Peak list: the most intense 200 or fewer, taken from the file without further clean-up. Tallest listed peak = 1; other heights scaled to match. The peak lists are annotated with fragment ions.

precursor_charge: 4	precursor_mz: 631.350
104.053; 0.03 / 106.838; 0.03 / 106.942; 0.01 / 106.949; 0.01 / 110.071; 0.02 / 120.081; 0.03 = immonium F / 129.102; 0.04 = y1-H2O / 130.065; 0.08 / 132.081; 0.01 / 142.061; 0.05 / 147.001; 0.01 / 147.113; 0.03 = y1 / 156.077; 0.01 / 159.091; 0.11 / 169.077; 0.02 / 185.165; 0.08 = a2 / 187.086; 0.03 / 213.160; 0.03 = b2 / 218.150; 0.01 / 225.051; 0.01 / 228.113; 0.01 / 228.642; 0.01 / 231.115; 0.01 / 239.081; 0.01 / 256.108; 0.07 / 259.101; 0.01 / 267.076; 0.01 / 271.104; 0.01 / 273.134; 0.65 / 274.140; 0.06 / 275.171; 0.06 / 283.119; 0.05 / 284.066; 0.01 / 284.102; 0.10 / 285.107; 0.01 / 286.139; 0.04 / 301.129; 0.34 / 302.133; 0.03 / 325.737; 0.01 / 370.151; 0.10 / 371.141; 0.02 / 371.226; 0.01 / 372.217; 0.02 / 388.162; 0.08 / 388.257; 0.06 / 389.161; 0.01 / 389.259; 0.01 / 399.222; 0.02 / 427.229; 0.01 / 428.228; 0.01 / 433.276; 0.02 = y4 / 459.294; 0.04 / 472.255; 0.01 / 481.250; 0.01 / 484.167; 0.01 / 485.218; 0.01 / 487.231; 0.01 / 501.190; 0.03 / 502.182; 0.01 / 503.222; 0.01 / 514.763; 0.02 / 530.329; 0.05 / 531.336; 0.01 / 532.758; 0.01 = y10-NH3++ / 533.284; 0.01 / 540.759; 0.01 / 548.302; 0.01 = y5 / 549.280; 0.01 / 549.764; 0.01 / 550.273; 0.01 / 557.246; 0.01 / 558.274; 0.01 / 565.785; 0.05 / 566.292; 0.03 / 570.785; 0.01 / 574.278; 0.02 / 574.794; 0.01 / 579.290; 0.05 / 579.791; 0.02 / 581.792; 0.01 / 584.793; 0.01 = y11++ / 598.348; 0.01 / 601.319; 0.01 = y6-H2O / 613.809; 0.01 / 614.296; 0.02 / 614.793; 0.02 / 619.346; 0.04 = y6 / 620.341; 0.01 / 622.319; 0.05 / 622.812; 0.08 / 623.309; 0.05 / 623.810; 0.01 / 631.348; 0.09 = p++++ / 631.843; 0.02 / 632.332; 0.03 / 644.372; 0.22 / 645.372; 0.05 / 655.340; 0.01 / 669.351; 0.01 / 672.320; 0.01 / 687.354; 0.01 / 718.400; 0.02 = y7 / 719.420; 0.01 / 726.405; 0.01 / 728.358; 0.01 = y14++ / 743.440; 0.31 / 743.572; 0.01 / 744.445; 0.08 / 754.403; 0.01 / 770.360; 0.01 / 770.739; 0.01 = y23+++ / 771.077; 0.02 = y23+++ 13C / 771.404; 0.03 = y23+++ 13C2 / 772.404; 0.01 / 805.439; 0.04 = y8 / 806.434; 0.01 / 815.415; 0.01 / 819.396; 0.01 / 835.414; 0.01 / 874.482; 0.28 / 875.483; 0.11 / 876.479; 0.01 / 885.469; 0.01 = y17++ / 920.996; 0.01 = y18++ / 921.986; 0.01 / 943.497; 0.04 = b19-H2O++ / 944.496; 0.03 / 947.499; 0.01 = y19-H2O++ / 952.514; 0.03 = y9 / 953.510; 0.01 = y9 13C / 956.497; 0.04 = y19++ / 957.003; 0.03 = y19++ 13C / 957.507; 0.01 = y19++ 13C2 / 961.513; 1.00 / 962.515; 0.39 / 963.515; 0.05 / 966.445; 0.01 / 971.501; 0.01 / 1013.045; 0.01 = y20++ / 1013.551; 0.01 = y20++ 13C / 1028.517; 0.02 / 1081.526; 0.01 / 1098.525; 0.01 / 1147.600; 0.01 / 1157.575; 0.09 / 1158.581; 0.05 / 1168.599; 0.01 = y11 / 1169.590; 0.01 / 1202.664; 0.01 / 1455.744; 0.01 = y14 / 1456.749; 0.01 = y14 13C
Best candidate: VLGDLIAASKVSTVSEFSVADGKTK 75%; else VLGDLIAGSKVSTISEFSVADGKTK 10%

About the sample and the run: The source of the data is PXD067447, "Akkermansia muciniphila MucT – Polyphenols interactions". Sample origin: Akkermansia muciniphila ATCC BAA-835. Conditions of this sample: strain: MucT (ATCC BAA-835); material: cells; medium: basal medium; treatment: vehicle control; time: 21 h. Enzymatic digestion was performed using trypsin. Spectra from Orbitrap Exploris 480, fragmentation method HCD.